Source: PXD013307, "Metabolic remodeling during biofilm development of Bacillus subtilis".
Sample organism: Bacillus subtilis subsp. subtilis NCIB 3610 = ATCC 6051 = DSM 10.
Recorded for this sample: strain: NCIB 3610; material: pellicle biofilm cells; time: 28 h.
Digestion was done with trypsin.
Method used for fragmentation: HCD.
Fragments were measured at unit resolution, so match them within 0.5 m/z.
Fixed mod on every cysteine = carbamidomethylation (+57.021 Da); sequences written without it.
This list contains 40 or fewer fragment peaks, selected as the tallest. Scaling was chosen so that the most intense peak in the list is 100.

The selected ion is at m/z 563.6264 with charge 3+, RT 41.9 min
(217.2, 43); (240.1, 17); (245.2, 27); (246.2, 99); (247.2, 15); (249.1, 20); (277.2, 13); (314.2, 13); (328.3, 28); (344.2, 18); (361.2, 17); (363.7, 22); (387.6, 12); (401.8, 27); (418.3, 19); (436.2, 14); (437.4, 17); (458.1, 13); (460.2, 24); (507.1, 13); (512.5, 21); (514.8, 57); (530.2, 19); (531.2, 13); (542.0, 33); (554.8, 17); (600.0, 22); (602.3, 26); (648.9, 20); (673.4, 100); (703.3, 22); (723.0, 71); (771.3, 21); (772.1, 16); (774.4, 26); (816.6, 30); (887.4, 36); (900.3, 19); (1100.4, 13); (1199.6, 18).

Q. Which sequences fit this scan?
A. FPVFSSHAIQDVDVK 0.99

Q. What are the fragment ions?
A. 217.2 is a2, 245.2 is b2, 246.2 is y2, 344.2 is b3, 361.2 is y3, 401.8 is b7++, 437.4 is b8++, 460.2 is y4, 512.5 is y9++, 514.8 is y14+++, 600.0 is y11++, 673.4 is y12++, 703.3 is y6, 723.0 is y13++, 771.3 is y14++, 816.6 is y7, 887.4 is y8

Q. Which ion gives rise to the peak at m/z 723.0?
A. m/z 723.0, ion y13++, the last 13 residues (VFSSHAIQDVDVK), charge 2+.

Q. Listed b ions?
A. b2, b3, b7 and b8.